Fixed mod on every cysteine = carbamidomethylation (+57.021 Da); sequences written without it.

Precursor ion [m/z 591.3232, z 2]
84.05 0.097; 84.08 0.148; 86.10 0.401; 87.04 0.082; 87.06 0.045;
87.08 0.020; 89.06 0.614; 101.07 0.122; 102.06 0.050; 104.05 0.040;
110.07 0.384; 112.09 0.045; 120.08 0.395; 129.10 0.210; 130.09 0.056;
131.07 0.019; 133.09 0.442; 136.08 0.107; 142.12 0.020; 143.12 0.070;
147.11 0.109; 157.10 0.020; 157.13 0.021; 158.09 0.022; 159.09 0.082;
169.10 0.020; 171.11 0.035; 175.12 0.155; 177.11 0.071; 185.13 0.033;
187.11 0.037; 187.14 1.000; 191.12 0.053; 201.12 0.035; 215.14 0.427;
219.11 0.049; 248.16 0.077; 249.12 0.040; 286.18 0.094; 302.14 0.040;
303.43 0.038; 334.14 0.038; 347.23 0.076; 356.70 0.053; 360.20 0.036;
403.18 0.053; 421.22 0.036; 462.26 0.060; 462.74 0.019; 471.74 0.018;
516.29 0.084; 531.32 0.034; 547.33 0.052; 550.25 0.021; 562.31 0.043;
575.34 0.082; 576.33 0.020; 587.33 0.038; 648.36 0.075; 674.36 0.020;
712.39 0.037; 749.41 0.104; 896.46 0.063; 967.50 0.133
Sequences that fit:
- TLAFTSVDVTK, confident
Bonds covered: 8 of 10
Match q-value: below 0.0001
Organism: Felis catus
Fragment annotation:
  147.11 y1 +K
  248.16 y2 +T
  347.23 y3 +V
  462.26 y4 +D
  648.36 y6 +SV
  749.41 y7 +T
  967.50 y9 +AF
  215.14 b2 +TL
  286.18 b3 +A
  129.10 y1-H2O
  130.09 y1-NH3
  187.14 a2
  157.13 internal LA-CO
  169.10 internal SV-H2O
  185.13 internal LA
  187.11 internal SV
  191.12 internal AF-CO
  201.12 internal VT
  219.11 internal AF
  249.12 internal FT
  302.14 internal SVD
  403.18 internal TSVD
  84.08 imm K-NH3
  86.10 imm L/I
  120.08 imm F

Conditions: Origin (species): Felis catus. Resource study building a PeptideAtlas of the domestic cat proteome from immortalized feline cell lines, several tissues and serum using DDA proteomics. Tissues come from a single healthy cat, acquired as technical replicate runs; the aim is identification coverage, not comparison between groups. Peptides were generated by digestion with trypsin. The instrument in this experiment was Q Exactive HF; ions were fragmented by HCD.